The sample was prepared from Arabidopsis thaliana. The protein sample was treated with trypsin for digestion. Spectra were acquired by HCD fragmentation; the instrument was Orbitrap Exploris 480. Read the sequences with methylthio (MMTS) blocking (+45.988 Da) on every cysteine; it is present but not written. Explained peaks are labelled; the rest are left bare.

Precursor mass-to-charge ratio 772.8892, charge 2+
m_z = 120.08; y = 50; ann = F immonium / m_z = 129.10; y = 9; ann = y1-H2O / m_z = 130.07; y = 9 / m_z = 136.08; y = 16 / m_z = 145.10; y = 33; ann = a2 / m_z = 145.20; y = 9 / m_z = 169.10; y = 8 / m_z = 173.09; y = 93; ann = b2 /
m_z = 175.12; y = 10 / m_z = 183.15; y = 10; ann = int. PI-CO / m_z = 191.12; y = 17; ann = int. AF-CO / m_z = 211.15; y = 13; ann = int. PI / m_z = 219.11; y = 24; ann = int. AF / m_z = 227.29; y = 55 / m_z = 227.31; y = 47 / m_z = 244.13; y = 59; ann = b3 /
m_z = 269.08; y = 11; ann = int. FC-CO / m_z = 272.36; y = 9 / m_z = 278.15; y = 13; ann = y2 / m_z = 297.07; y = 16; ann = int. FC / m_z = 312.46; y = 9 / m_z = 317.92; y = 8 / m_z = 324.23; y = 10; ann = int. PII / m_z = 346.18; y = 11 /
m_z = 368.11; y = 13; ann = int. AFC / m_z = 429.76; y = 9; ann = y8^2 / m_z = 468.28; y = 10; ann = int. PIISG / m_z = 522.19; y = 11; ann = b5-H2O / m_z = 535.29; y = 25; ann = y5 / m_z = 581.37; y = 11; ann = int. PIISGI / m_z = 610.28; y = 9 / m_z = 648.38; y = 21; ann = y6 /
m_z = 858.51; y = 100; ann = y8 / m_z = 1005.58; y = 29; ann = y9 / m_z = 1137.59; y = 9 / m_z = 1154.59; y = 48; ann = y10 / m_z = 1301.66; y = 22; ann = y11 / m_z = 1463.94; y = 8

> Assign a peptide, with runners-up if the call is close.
{"TAAFCFPIISGIMK": 0.99}

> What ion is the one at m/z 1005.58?
Assignment for m/z 1005.58: y9, i.e. the last 9 residues (FPIISGIMK), charge 1+.

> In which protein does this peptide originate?
DEAD-box ATP-dependent RNA helicase 37 (RH37, Q84W89), residues 210 to 223; the same sequence is also encoded elsewhere (other genes: 5).